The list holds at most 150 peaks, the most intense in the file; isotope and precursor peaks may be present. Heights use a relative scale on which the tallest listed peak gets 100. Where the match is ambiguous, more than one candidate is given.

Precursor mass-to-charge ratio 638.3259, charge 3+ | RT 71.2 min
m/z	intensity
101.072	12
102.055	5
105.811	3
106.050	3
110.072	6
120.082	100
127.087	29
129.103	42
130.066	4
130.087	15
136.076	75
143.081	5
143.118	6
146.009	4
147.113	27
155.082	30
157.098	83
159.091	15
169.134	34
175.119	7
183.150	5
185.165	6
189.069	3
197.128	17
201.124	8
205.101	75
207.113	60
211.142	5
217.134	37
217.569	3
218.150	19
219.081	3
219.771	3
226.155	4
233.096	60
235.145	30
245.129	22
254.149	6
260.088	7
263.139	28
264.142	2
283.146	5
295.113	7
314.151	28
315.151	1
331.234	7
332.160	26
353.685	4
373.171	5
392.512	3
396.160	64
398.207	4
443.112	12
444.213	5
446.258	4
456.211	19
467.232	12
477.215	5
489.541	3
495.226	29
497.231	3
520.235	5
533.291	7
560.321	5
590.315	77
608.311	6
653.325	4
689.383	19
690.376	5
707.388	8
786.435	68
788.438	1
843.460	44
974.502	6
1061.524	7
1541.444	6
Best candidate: TMYVIPFSMGPVGSDIAK (high)
Molecular formula: C87H137N19O25S2
Cleavages seen: 15 of 17
From protein: Phosphoenolpyruvate carboxykinase [GTP] (pckG, A0A0B7H049)
Residues: 114-131
Ion assignments:
147.113  y1
218.150  y2
331.234  y3
446.258  y4
533.291  y5
590.315  y6
689.383  y7
786.435  y8
843.460  y9
974.502  y10
1061.524  y11
653.325  y13 2+
233.096  b2
396.160  b3
495.226  b4
608.311  b5
129.103  y1-H2O
130.087  y1-NH3
201.124  y2-NH3
477.215  b4-H2O
205.101  a2
467.232  a4
127.087  int(GP-CO)
155.082  int(GP)
157.098  int(VG)
169.134  int(PV-CO)
183.150  int(IP-CO)
189.069  int(MG)
197.128  int(PV)
211.142  int(IP)
217.134  int(PF-CO)
219.081  int(SM)
235.145  int(YV-CO)
245.129  int(PF)
254.149  int(GPV)
260.088  int(GSD)
263.139  int(YV)
295.113  int(MY)
314.151  int(PFS-H2O)
332.160  int(PFS)
373.171  int(GSDI)
456.211  int(PVGSD)
120.082  imm(F)
136.076  imm(Y)
264.142  int(YV) isotope

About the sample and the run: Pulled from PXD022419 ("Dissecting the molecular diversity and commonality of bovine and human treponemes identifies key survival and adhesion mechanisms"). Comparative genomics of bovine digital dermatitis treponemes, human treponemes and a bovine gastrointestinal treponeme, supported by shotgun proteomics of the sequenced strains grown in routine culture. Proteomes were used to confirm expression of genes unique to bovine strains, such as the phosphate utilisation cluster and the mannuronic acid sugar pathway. Digestion: trypsin. For these measurements the instrument was Q Exactive.